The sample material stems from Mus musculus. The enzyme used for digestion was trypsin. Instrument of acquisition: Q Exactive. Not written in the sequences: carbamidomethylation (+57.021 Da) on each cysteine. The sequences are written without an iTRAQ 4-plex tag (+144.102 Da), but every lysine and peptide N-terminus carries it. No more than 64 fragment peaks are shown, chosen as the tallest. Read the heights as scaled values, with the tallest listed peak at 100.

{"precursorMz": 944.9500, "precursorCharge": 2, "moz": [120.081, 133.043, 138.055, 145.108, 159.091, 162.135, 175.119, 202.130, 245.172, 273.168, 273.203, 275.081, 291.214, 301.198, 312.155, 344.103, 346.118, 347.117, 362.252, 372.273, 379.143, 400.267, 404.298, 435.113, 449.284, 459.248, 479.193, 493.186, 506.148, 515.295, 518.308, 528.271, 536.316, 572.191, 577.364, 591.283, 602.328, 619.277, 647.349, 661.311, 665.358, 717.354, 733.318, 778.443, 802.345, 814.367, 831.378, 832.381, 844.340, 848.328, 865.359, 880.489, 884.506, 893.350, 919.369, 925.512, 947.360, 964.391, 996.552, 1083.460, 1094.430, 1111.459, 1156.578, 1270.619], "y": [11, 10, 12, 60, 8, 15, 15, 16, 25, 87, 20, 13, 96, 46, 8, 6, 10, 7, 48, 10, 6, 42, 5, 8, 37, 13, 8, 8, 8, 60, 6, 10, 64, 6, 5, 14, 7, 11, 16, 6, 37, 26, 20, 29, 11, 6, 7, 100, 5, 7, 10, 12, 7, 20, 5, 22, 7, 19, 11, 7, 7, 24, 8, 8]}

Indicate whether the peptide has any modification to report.
No, there is none to report.

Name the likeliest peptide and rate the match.
QWCNCAFLESSAK (very strong)

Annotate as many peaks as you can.
y1: 291.214
b1: 273.168
y4: 536.316
intact tag: 145.108
y2: 362.252
y3: 449.284
y5: 665.358
y6: 778.443
a1: 245.172
b7: 1111.459
y7: 925.512
b5: 893.350
y1-H2O: 273.203
b4: 733.318
b6: 964.391
y5-H2O: 647.349
a3: 591.283
b2: 459.248
internal-CN: 275.081
y8: 996.552
b3: 619.277
imm F: 120.081
internal-NCA: 346.118
a5: 865.359
imm C(cam): 133.043
imm W: 159.091
internal-NCAF: 493.186
y10: 1270.619
internal-CNCA: 506.148
y9: 1156.578
internal-CNC: 435.113
a7: 1083.460
internal-WC: 347.117
b7-NH3: 1094.430
b6-NH3: 947.360
y4-H2O: 518.308
internal-CAF: 379.143

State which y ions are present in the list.
y1, y2, y3, y4, y5, y6, y7, y8, y9 and y10.